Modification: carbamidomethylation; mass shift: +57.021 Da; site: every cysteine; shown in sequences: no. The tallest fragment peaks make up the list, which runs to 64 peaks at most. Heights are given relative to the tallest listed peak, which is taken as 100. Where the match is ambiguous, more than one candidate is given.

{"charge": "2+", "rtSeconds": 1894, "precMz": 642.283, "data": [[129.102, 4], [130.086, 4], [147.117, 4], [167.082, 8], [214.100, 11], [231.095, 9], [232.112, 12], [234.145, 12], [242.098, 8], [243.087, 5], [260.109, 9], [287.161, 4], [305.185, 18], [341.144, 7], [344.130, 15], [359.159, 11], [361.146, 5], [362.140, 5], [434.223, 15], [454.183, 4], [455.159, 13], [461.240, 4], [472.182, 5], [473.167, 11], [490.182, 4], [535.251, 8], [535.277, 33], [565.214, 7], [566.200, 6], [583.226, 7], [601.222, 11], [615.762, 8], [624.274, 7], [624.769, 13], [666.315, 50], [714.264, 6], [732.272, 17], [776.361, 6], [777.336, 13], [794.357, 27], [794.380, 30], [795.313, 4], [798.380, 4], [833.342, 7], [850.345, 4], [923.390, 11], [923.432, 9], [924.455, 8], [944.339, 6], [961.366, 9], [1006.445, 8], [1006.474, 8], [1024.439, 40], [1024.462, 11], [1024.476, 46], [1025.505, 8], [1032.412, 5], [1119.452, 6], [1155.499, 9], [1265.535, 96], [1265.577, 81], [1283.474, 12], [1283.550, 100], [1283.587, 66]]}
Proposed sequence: QMTEQMTEASK [0.99]
Elemental formula: C50H86N14O21S2
Theoretical neutral mass: 1282.5533 Da
Matched intensity: 35%
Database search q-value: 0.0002
Taxon: Fasciola hepatica
Observed mass: 1282.551 Da
Stretches of unproven order: S10-K11
Marked peaks:
  666.32 y6
  535.28 y5
  794.38 y7
  305.19 y3
  732.27 b6-NH3
  434.22 y4
  344.13 b3-NH3
  777.34 y7-NH3
  232.11 a2
  234.15 y2
  601.22 b5-NH3
  359.16 internal TEQ
  473.17 b4-NH3
  1024.46 y9
  961.37 b8-H2O
  1155.50 y10
  260.11 b2
  923.43 y8
  1006.45 y9-H2O
  242.10 b2-H2O
  341.14 internal TEQ-H2O
  1119.45 b10-H2O
  776.36 y7-H2O
  362.14 internal MTE
  472.18 b4-H2O
  1032.41 b9-H2O
  129.10 y1-H2O
  850.35 b7
  130.09 y1-NH3

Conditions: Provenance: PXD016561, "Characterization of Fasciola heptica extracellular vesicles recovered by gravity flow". Organism(s): Fasciola hepatica. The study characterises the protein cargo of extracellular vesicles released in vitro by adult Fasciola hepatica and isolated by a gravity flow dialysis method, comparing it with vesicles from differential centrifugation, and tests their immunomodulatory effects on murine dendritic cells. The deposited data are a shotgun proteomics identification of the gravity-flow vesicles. Sample details: material: extracellular vesicles from excretory-secretory products; time: adult stage, 5 h culture; extract: gravity flow dialysis isolation. The protease here was trypsin.